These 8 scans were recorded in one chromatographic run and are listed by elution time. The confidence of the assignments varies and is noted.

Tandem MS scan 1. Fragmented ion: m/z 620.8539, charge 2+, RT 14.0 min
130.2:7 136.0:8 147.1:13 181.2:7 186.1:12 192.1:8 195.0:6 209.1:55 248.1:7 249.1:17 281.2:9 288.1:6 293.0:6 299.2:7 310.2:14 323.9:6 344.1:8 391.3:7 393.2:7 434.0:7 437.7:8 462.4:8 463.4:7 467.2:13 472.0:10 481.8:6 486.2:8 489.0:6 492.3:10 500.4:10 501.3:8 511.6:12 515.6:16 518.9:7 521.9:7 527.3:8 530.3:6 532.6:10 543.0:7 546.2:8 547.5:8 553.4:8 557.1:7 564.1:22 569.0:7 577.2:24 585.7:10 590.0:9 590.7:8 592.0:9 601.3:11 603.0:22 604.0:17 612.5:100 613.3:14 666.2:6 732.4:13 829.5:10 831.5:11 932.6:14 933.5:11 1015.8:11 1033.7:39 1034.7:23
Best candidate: NPSLTARPISGK
Estimated confidence: very strong
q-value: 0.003 | Organism: Ruminiclostridium cellulolyticum | Precursor neutral mass: 1239.693 Da | Specificity: one end was not made by the enzyme | Order not shown by the fragments: T5-G11
What each peak is:
130.2 7 y1-NH3
136.0 8 unknown
147.1 13 y1
181.2 7 unknown
186.1 12 y2-H2O
192.1 8 unknown
195.0 6 b2-NH3
209.1 55 unknown
248.1 7 unknown
249.1 17 unknown
281.2 9 b3-H2O
288.1 6 unknown
293.0 6 unknown
299.2 7 b3
310.2 14 unknown
323.9 6 unknown
344.1 8 unknown
391.3 7 unknown
393.2 7 unknown
434.0 7 unknown
437.7 8 unknown
462.4 8 unknown
463.4 7 unknown
467.2 13 unknown
472.0 10 y9++
481.8 6 unknown
486.2 8 unknown
489.0 6 unknown
492.3 10 unknown
500.4 10 unknown
501.3 8 unknown
511.6 12 unknown
515.6 16 y10++
518.9 7 unknown
521.9 7 unknown
527.3 8 unknown
530.3 6 unknown
532.6 10 unknown
543.0 7 unknown
546.2 8 unknown
547.5 8 unknown
553.4 8 unknown
557.1 7 unknown
564.1 22 y11++
569.0 7 unknown
577.2 24 unknown
585.7 10 unknown
590.0 9 unknown
590.7 8 unknown
592.0 9 unknown
601.3 11 unknown
603.0 22 unknown
604.0 17 unknown
612.5 100 unknown
613.3 14 unknown
666.2 6 unknown
732.4 13 unknown
829.5 10 y8
831.5 11 unknown
932.6 14 b9-H2O
933.5 11 unknown
1015.8 11 unknown
1033.7 39 unknown
1034.7 23 unknown

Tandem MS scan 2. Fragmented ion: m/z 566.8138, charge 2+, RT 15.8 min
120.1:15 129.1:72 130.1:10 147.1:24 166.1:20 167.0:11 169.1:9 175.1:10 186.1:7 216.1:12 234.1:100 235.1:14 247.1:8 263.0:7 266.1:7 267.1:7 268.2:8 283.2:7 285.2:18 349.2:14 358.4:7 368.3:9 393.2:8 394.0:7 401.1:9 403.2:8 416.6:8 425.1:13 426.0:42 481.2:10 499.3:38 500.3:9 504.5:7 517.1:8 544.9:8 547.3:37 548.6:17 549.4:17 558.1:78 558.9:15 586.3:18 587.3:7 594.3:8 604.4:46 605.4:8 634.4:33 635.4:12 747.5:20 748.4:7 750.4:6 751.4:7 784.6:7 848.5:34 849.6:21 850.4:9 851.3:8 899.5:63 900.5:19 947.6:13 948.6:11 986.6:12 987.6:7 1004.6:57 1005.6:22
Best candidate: KGVTLSPTDSK
Estimated confidence: very strong
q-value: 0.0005 | Organism: Ruminiclostridium cellulolyticum | Precursor neutral mass: 1131.613 Da | Specificity: one end was not made by the enzyme | Order not shown by the fragments: P7-T8
What each peak is:
120.1 15 unknown
129.1 72 y1-H2O
130.1 10 unknown
147.1 24 y1
166.1 20 unknown
167.0 11 unknown
169.1 9 b2-NH3
175.1 10 unknown
186.1 7 b2
216.1 12 y2-H2O
234.1 100 y2
235.1 14 unknown
247.1 8 unknown
263.0 7 unknown
266.1 7 unknown
267.1 7 b3-H2O
268.2 8 b3-NH3
283.2 7 unknown
285.2 18 b3
349.2 14 y3
358.4 7 a4
368.3 9 b4-H2O
393.2 8 unknown
394.0 7 unknown
401.1 9 unknown
403.2 8 unknown
416.6 8 unknown
425.1 13 unknown
426.0 42 unknown
481.2 10 unknown
499.3 38 b5
500.3 9 b5 13C
504.5 7 unknown
517.1 8 unknown
544.9 8 unknown
547.3 37 y5
548.6 17 unknown
549.4 17 unknown
558.1 78 parent-H2O++
558.9 15 unknown
586.3 18 b6
587.3 7 b6 13C
594.3 8 unknown
604.4 46 unknown
605.4 8 unknown
634.4 33 y6
635.4 12 y6 13C
747.5 20 y7
748.4 7 y7 13C
750.4 6 unknown
751.4 7 unknown
784.6 7 b8
848.5 34 y8
849.6 21 y8 13C
850.4 9 unknown
851.3 8 unknown
899.5 63 b9
900.5 19 b9 13C
947.6 13 y9
948.6 11 unknown
986.6 12 b10
987.6 7 b10 13C
1004.6 57 y10
1005.6 22 y10 13C

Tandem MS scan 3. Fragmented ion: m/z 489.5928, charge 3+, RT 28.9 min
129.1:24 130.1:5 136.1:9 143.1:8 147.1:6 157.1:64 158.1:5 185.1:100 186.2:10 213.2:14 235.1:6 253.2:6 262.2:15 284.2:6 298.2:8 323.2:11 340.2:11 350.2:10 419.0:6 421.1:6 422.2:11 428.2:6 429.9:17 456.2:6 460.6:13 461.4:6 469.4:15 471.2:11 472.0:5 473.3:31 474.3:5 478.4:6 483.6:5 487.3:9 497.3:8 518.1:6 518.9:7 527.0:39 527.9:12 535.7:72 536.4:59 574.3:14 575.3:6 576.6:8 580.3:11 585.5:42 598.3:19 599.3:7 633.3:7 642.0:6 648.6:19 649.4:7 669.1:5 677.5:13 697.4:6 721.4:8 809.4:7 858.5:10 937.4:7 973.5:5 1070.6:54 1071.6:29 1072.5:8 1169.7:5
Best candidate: IAIVPDHFTPNKD
Estimated confidence: very strong
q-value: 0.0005 | Organism: Ruminiclostridium cellulolyticum | Precursor neutral mass: 1465.757 Da | Specificity: one end was not made by the enzyme | Order not shown by the fragments: P10-N11, K12-D13
What each peak is:
129.1 24 unknown
130.1 5 unknown
136.1 9 unknown
143.1 8 unknown
147.1 6 unknown
157.1 64 a2
158.1 5 unknown
185.1 100 b2
186.2 10 unknown
213.2 14 unknown
235.1 6 unknown
253.2 6 unknown
262.2 15 y2
284.2 6 unknown
298.2 8 b3
323.2 11 unknown
340.2 11 unknown
350.2 10 unknown
419.0 6 unknown
421.1 6 unknown
422.2 11 unknown
428.2 6 unknown
429.9 17 y7++
456.2 6 y4-NH3
460.6 13 unknown
461.4 6 unknown
469.4 15 unknown
471.2 11 unknown
472.0 5 unknown
473.3 31 y4
474.3 5 y4 13C
478.4 6 y8-H2O++
483.6 5 unknown
487.3 9 y8++
497.3 8 unknown
518.1 6 unknown
518.9 7 unknown
527.0 39 y9-H2O++
527.9 12 unknown
535.7 72 y9++
536.4 59 unknown
574.3 14 y5
575.3 6 y5 13C
576.6 8 unknown
580.3 11 unknown
585.5 42 y10++
598.3 19 unknown
599.3 7 unknown
633.3 7 unknown
642.0 6 y11++
648.6 19 unknown
649.4 7 unknown
669.1 5 unknown
677.5 13 y12++
697.4 6 unknown
721.4 8 y6
809.4 7 unknown
858.5 10 y7
937.4 7 unknown
973.5 5 y8
1070.6 54 y9
1071.6 29 y9 13C
1072.5 8 unknown
1169.7 5 y10

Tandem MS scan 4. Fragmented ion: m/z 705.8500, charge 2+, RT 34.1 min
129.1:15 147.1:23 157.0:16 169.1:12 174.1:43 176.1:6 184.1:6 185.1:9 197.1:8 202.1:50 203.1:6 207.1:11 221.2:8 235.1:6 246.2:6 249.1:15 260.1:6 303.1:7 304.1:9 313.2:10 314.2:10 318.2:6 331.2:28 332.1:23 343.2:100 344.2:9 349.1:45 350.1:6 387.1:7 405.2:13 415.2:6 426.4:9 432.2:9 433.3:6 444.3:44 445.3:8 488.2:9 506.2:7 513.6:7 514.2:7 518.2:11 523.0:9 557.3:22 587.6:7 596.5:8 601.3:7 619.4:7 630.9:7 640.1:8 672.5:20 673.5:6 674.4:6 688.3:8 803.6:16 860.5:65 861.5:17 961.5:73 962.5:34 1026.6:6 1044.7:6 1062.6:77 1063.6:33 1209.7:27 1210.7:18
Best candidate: NSFTTGMN(+0.98)ITPVK
Estimated confidence: very strong
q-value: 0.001 | Organism: Ruminiclostridium cellulolyticum | Precursor neutral mass: 1409.685 Da | Order not shown by the fragments: N1-S2
What each peak is:
129.1 15 y1-H2O
147.1 23 y1
157.0 16 unknown
169.1 12 unknown
174.1 43 a2
176.1 6 unknown
184.1 6 b2-H2O
185.1 9 b2-NH3
197.1 8 unknown
202.1 50 b2
203.1 6 unknown
207.1 11 unknown
221.2 8 unknown
235.1 6 unknown
246.2 6 y2
249.1 15 unknown
260.1 6 unknown
303.1 7 unknown
304.1 9 unknown
313.2 10 unknown
314.2 10 unknown
318.2 6 unknown
331.2 28 b3-H2O
332.1 23 unknown
343.2 100 y3
344.2 9 unknown
349.1 45 b3
350.1 6 b3 13C
387.1 7 unknown
405.2 13 unknown
415.2 6 unknown
426.4 9 y4-H2O
432.2 9 b4-H2O
433.3 6 unknown
444.3 44 y4
445.3 8 y4 13C
488.2 9 unknown
506.2 7 unknown
513.6 7 unknown
514.2 7 unknown
518.2 11 unknown
523.0 9 y10-H2O++
557.3 22 y5
587.6 7 unknown
596.5 8 y11-H2O++
601.3 7 unknown
619.4 7 unknown
630.9 7 unknown
640.1 8 unknown
672.5 20 y6
673.5 6 y6 13C
674.4 6 unknown
688.3 8 unknown
803.6 16 y7
860.5 65 y8
861.5 17 y8 13C
961.5 73 y9
962.5 34 y9 13C
1026.6 6 unknown
1044.7 6 y10-H2O
1062.6 77 y10
1063.6 33 y10 13C
1209.7 27 y11
1210.7 18 y11 13C

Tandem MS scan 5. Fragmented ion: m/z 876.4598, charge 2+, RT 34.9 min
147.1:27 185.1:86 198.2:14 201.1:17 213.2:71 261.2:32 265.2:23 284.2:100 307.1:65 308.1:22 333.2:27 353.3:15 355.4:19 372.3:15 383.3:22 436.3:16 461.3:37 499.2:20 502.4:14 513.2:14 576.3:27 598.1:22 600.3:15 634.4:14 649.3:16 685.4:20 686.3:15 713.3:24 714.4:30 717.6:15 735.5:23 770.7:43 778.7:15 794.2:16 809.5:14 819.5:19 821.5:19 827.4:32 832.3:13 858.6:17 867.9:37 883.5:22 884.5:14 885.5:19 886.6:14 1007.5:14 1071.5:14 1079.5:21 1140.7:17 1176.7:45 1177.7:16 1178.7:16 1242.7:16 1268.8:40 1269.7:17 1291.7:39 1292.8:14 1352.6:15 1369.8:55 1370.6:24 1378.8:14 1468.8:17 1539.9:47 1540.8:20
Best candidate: VIAVTGATLVNDDSLNK with a sodium ion in place of a proton (+21.982 Da) (unlocalised)
Estimated confidence: strong
Organism: Ruminiclostridium cellulolyticum | Precursor neutral mass: 1750.905 Da
What each peak is:
147.1 27 y1
185.1 86 a2
198.2 14 unknown
201.1 17 unknown
213.2 71 b2
261.2 32 y2
265.2 23 unknown
284.2 100 b3
307.1 65 unknown
308.1 22 unknown
333.2 27 unknown
353.3 15 unknown
355.4 19 a4
372.3 15 unknown
383.3 22 b4
436.3 16 unknown
461.3 37 y4
499.2 20 unknown
502.4 14 unknown
513.2 14 unknown
576.3 27 y5
598.1 22 unknown
600.3 15 unknown
634.4 14 unknown
649.3 16 unknown
685.4 20 y13++ or a8
686.3 15 unknown
713.3 24 y6
714.4 30 unknown
717.6 15 unknown
735.5 23 unknown
770.7 43 y15++
778.7 15 unknown
794.2 16 unknown
809.5 14 unknown
819.5 19 unknown
821.5 19 unknown
827.4 32 y7
832.3 13 unknown
858.6 17 unknown
867.9 37 parent-H2O++
883.5 22 unknown
884.5 14 unknown
885.5 19 unknown
886.6 14 unknown
1007.5 14 unknown
1071.5 14 unknown
1079.5 21 unknown
1140.7 17 y10
1176.7 45 b12
1177.7 16 b12 13C
1178.7 16 unknown
1242.7 16 unknown
1268.8 40 y12
1269.7 17 y12 13C
1291.7 39 b13
1292.8 14 b13 13C
1352.6 15 y13-NH3
1369.8 55 y13
1370.6 24 y13 13C
1378.8 14 b14
1468.8 17 y14
1539.9 47 y15
1540.8 20 y15 13C

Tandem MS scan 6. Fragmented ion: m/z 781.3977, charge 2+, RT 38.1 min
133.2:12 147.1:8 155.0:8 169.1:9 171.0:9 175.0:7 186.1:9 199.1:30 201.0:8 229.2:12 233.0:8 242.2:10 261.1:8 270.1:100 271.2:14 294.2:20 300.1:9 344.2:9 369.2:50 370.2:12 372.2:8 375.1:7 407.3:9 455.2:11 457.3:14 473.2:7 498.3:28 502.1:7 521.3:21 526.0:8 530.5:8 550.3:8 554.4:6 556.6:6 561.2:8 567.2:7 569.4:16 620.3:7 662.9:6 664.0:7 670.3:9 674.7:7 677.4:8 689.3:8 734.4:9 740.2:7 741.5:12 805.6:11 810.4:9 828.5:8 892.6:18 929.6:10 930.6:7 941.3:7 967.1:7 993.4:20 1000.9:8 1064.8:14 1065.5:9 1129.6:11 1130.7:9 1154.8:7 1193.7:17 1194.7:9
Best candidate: (+27.99)-GLAVEATSANVNIM(+15.99)K
Estimated confidence: strong
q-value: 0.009 | Organism: Ruminiclostridium cellulolyticum | Precursor neutral mass: 1560.781 Da | Order not shown by the fragments: G1-L2
What each peak is:
133.2 12 unknown
147.1 8 y1
155.0 8 unknown
169.1 9 unknown
171.0 9 a2
175.0 7 unknown
186.1 9 unknown
199.1 30 b2
201.0 8 unknown
229.2 12 unknown
233.0 8 unknown
242.2 10 a3
261.1 8 unknown
270.1 100 b3
271.2 14 unknown
294.2 20 y2
300.1 9 unknown
344.2 9 unknown
369.2 50 b4
370.2 12 b4 13C
372.2 8 unknown
375.1 7 unknown
407.3 9 y3
455.2 11 unknown
457.3 14 unknown
473.2 7 unknown
498.3 28 b5
502.1 7 unknown
521.3 21 y4
526.0 8 unknown
530.5 8 unknown
550.3 8 unknown
554.4 6 unknown
556.6 6 unknown
561.2 8 unknown
567.2 7 unknown
569.4 16 b6
620.3 7 y5
662.9 6 unknown
664.0 7 unknown
670.3 9 b7
674.7 7 unknown
677.4 8 unknown
689.3 8 unknown
734.4 9 y6
740.2 7 unknown
741.5 12 unknown
805.6 11 y7
810.4 9 b9-H2O
828.5 8 b9
892.6 18 y8
929.6 10 unknown
930.6 7 unknown
941.3 7 unknown
967.1 7 unknown
993.4 20 y9
1000.9 8 unknown
1064.8 14 y10
1065.5 9 unknown
1129.6 11 unknown
1130.7 9 unknown
1154.8 7 unknown
1193.7 17 y11
1194.7 9 y11 13C

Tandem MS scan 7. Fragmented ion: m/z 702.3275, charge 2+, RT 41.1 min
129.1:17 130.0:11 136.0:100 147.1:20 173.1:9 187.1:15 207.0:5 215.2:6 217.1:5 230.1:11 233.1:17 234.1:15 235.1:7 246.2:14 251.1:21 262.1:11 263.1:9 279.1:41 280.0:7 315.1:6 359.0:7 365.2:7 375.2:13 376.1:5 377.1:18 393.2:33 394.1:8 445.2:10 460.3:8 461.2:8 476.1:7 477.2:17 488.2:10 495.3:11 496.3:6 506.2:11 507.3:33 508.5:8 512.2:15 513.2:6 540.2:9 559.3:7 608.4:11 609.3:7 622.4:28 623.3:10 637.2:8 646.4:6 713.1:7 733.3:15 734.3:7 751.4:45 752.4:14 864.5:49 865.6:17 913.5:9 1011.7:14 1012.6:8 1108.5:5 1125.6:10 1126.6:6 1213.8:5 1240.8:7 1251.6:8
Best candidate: YDNFLEN(+0.98)NFVK
Estimated confidence: weak
Not ruled out: YDNFLENN(+0.98)FVK, very weak
The doubt is over which residue is modified.
Precursor neutral mass: 1402.640 Da
What each peak is under the best match:
129.1 17 y1-H2O
130.0 11 unknown
136.0 100 unknown
147.1 20 y1
173.1 9 unknown
187.1 15 unknown
207.0 5 unknown
215.2 6 unknown
217.1 5 unknown
230.1 11 unknown
233.1 17 unknown
234.1 15 unknown
235.1 7 unknown
246.2 14 y2
251.1 21 a2
262.1 11 unknown
263.1 9 unknown
279.1 41 b2
280.0 7 unknown
315.1 6 unknown
359.0 7 unknown
365.2 7 a3
375.2 13 b3-H2O
376.1 5 unknown
377.1 18 unknown
393.2 33 b3 or y3
394.1 8 unknown
445.2 10 unknown
460.3 8 unknown
461.2 8 unknown
476.1 7 unknown
477.2 17 unknown
488.2 10 unknown
495.3 11 unknown
496.3 6 unknown
506.2 11 y8++
507.3 33 y4
508.5 8 y4 13C
512.2 15 a4
513.2 6 unknown
540.2 9 b4
559.3 7 unknown
608.4 11 unknown
609.3 7 unknown
622.4 28 y5
623.3 10 y5 13C
637.2 8 unknown
646.4 6 unknown
713.1 7 unknown
733.3 15 y6-H2O
734.3 7 unknown
751.4 45 y6
752.4 14 y6 13C
864.5 49 y7
865.6 17 y7 13C
913.5 9 unknown
1011.7 14 y8
1012.6 8 y8 13C
1108.5 5 y9-NH3
1125.6 10 y9
1126.6 6 y9 13C
1213.8 5 unknown
1240.8 7 unknown
1251.6 8 unknown

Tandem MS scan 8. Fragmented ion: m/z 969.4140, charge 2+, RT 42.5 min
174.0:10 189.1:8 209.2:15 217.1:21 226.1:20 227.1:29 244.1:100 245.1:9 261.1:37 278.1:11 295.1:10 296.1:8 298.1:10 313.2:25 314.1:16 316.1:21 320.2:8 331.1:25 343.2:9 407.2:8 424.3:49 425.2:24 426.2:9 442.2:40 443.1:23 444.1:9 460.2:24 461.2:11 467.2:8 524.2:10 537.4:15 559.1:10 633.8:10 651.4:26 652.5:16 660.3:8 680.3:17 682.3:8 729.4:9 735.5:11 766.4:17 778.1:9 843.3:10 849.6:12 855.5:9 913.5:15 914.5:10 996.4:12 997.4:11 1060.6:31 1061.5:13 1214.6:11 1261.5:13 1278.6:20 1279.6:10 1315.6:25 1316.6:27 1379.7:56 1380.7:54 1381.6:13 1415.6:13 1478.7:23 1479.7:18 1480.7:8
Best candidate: DQSEVTW(+31.99)FM(+15.99)DNIYNK
Estimated confidence: strong
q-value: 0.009 | Organism: Ruminiclostridium cellulolyticum | Precursor neutral mass: 1936.813 Da | Order not shown by the fragments: D1-Q2, N14-K15
What each peak is:
174.0 10 unknown
189.1 8 unknown
209.2 15 unknown
217.1 21 unknown
226.1 20 b2-H2O
227.1 29 b2-NH3
244.1 100 b2
245.1 9 unknown
261.1 37 y2
278.1 11 unknown
295.1 10 unknown
296.1 8 unknown
298.1 10 unknown
313.2 25 b3-H2O
314.1 16 unknown
316.1 21 unknown
320.2 8 unknown
331.1 25 b3
343.2 9 unknown
407.2 8 y3-NH3
424.3 49 y3
425.2 24 unknown
426.2 9 unknown
442.2 40 b4-H2O
443.1 23 unknown
444.1 9 unknown
460.2 24 b4
461.2 11 unknown
467.2 8 unknown
524.2 10 unknown
537.4 15 y4
559.1 10 b5
633.8 10 unknown
651.4 26 y5
652.5 16 unknown
660.3 8 b6
680.3 17 unknown
682.3 8 unknown
729.4 9 unknown
735.5 11 unknown
766.4 17 y6
778.1 9 unknown
843.3 10 unknown
849.6 12 unknown
855.5 9 unknown
913.5 15 y7
914.5 10 y7 13C
996.4 12 unknown
997.4 11 unknown
1060.6 31 y8
1061.5 13 y8 13C
1214.6 11 unknown
1261.5 13 y9-NH3
1278.6 20 y9
1279.6 10 y9 13C
1315.6 25 unknown
1316.6 27 unknown
1379.7 56 y10
1380.7 54 y10 13C
1381.6 13 unknown
1415.6 13 unknown
1478.7 23 y11
1479.7 18 y11 13C
1480.7 8 unknown

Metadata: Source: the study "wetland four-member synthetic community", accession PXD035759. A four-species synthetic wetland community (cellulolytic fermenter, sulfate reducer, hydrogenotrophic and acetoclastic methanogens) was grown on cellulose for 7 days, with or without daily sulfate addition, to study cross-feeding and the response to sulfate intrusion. Sample details: organism: Ruminiclostridium cellulolyticum + Desulfovibrio vulgaris + Methanospirillum hungatei + Methanosaeta concilii; strain: H10 + Hildenborough + JF-1 + GP6; material: cells (quad-culture cell pellet); medium: modified VM medium with 10 g/L cellulose. The protease used was trypsin. Spectra from LTQ Orbitrap Elite, fragmentation method HCD. MS2 resolution: low (0.5 m/z tolerance).